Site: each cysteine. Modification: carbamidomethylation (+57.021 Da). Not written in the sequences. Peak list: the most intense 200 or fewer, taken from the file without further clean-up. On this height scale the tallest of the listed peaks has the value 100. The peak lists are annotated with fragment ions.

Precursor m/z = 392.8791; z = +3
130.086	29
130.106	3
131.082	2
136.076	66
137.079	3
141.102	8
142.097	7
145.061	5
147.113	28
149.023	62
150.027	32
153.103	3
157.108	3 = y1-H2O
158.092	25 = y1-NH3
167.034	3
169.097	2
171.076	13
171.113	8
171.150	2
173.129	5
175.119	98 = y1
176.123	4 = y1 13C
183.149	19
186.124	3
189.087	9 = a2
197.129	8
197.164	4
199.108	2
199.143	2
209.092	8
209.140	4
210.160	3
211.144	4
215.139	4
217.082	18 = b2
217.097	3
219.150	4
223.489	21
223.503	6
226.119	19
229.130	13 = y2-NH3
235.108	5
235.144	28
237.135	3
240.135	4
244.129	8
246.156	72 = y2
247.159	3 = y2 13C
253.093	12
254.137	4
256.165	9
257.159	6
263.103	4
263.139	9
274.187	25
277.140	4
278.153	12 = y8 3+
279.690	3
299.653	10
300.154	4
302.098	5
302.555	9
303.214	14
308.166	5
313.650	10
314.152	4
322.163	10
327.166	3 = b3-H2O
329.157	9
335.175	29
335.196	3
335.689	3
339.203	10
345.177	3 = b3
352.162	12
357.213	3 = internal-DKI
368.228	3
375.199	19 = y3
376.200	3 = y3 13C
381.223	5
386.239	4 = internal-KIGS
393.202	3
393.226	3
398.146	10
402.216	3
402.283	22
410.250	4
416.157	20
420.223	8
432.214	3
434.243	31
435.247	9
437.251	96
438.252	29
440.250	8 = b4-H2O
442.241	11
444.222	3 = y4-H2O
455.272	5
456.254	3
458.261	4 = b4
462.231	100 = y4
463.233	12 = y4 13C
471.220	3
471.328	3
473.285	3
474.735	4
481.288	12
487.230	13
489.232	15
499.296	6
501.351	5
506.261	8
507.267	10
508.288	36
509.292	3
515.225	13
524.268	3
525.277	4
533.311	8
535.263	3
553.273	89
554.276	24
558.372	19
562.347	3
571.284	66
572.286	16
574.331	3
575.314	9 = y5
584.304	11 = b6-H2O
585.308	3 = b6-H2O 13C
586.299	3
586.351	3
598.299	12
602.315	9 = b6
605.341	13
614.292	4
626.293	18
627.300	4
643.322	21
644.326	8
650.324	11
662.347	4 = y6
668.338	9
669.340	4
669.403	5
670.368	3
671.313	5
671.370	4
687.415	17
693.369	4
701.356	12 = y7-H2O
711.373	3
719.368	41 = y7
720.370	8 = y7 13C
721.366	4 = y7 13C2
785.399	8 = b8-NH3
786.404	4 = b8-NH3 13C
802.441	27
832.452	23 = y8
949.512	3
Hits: {"TDKIGSLSEAR": "99%"}
Modifications: none
Molecular formula: C48H85N15O19
Theoretical neutral mass: 1175.6146 Da
Precursor mass error: +0.7 ppm
Backbone bonds with an ion: 9 of 10
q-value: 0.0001
Protein: Peroxisomal fatty acid beta-oxidation multifunctional protein (KK1_013290, A0A151TIU1)
Position in protein: 214-224
Species: Cajanus cajan
Precursor neutral mass: 1175.615 Da

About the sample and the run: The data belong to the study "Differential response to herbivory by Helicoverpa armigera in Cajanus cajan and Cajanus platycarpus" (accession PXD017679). Material from Cajanus cajan was analysed. Sample conditions: material: leaf. Peptides were generated by digestion with trypsin. Acquired on Q Exactive HF.